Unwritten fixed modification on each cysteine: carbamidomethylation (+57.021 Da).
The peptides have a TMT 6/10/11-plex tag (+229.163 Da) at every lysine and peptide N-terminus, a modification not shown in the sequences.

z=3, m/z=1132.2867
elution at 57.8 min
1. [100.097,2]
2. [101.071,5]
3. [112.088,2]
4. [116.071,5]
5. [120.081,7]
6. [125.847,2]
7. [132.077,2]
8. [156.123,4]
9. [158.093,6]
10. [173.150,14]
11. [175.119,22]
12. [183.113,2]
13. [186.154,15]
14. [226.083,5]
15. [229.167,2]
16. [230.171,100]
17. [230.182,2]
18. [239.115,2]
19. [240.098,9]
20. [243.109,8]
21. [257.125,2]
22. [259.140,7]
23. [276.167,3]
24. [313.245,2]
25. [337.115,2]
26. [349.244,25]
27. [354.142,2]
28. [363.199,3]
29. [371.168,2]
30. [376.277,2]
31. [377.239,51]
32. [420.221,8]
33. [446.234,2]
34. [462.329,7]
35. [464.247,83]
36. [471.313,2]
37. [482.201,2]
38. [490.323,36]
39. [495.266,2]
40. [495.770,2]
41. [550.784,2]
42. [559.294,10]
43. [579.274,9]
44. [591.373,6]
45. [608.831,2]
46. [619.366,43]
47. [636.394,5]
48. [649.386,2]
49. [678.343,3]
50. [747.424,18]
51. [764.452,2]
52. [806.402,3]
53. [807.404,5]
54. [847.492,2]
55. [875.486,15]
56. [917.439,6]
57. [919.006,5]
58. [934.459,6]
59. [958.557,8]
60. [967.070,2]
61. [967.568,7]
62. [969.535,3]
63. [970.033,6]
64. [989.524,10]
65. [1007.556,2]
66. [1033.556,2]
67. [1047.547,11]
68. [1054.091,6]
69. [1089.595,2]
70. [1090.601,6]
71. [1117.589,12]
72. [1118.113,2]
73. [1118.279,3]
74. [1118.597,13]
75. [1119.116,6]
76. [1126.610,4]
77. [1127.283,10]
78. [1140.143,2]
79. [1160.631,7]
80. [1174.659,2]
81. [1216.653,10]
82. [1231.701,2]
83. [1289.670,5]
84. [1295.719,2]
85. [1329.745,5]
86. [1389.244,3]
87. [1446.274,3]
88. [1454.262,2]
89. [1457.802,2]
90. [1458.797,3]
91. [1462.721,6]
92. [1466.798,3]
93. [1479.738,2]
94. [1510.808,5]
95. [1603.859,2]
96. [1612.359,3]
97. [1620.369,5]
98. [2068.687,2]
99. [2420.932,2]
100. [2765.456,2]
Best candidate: FLEQQNQVLQTKW(kyn)ELLQQVDTSTR
Confidence: fairly confident
Close rivals: -
Calculated monoisotopic mass: 3393.8298 Da
Intensity explained: 76%
Source protein: Keratin, type II cytoskeletal 1 (KRT1, P04264)
Taxon: Homo sapiens
Residues the ladder does not order: none
Fragment assignments: intact tag (230.171), y4 (464.247), b1 (377.239), b3 (619.366), b2 (490.323), a1 (349.244), y1 (175.119), b4 (747.424), b5 (875.486), b7 isotope (1118.597), b7 (1117.589), y9 (1047.547), b8 (1216.653), b6 (989.524), y5 (579.274), b12 2+ (958.557), QN internal (243.109), y10 (1160.631), y2-NH3 (259.140), imm. F (120.081), a2 (462.329), y14 2+ isotope (970.033), y12-NH3 (1462.721), a3 (591.373), y1-NH3 (158.093), y8-NH3 (917.439), y8 (934.459), y11 (1289.670), y13 2+ (919.006), imm. Q (101.071), b9 (1329.745), p-NH3 3+ (1126.610), y7 (806.402), y6 (678.343), y14 2+ (969.535), y3 (363.199), y2 (276.167), b10 isotope (1458.797), b14 2+ (1118.113), b10 (1457.802), a7 (1089.595), y15 2+ (1033.556), a5 (847.492), TKW(kyn) internal (649.386), b15 2+ (1174.659), QQ internal (257.125), imm. R-NH3 (112.088), y12 (1479.738), y4-H2O (446.234), QQN internal (371.168)

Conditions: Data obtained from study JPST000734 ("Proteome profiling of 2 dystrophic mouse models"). The sample material stems from Mus musculus. Conditions of this sample: strain: C57BL/6 background; material: tibialis anterior muscle; health: mixed: healthy and Duchenne muscular dystrophy models; time: 16 weeks of age; multiplexed genotypes: wild type, mdx, mdx52 (3 mice each); fraction: IEF fraction 55. Protease: trypsin. Fragmentation was carried out by HCD, with Q Exactive as the instrument.